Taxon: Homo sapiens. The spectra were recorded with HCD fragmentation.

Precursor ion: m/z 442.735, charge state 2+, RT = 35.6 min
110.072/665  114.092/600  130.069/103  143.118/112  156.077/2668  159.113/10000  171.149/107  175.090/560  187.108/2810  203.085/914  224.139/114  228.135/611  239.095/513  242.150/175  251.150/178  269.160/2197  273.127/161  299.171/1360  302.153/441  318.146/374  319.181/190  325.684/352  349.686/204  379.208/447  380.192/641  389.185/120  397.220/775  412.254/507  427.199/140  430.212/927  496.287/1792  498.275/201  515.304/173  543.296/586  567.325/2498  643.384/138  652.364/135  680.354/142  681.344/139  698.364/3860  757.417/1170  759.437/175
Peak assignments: y1 +H (156.077), y2 +L (269.160), y3 +Q (397.220), y4 +V (496.287), y5 +A (567.325), y6 +M (698.364), y6 2+ (349.686), b2 +SV (187.108), b3 +M (318.146), b4 +A (389.185), y2-H2O (251.150), y3-H2O (379.208), y3-NH3 (380.192), y6-NH3 (681.344), a2 (159.113), internal MA-CO (175.090), internal MA (203.085), internal VQ (228.135), internal QL (242.150), internal AVQ (299.171), internal VMA (302.153), internal AVQL (412.254), internal MAVQ (430.212), Imm-H (110.072)
Rank 1: SVMAVQLH
P(correct): 0.99
Modified residues: none; Elemental formula: C38H65N11O11S; From protein: Lysophosphatidic acid receptor 2 (LPAR2, Q9HBW0)